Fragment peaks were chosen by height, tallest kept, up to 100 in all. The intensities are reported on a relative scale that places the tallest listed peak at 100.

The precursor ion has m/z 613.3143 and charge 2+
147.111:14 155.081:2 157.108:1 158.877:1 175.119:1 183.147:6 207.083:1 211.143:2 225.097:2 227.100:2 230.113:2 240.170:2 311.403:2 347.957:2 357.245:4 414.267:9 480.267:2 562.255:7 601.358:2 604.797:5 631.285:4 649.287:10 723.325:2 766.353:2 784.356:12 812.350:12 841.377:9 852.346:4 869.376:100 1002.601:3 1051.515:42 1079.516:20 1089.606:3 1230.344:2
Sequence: REFESYGPIK [secure]
Calculated monoisotopic mass: 1224.6139 Da; Intensity explained: 89%; Precursor neutral mass: 1224.614 Da; Order not shown by the fragments: R1-E4, P8-I9
Fragment annotation: y1 (147.111), y3 (357.245), y4 (414.267), b4 (562.255), b5 (649.287), b6 (812.350), b7 (869.376), b9 (1079.516), b5-18 (631.285), b7-17 (852.346), a6 (784.356), a7 (841.377), a9 (1051.515), parent-17^2 (604.797), int GP (155.081), int PI-28 (183.147), int PI (211.143)

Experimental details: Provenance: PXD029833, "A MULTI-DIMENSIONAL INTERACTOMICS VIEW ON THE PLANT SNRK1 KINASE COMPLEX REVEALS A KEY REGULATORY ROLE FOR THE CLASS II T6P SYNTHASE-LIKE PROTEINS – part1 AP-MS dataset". The sample under study is from Arabidopsis thaliana. GSrhino tag affinity purification on IgG magnetic beads from total protein extracts (some with DSP cross-linking or digitonin, or TAP), on-bead or in-solution Trypsin/Lys-C digestion, label-free LC-MS/MS on LTQ Orbitrap Velos or Q Exactive. Digestion enzyme: trypsin.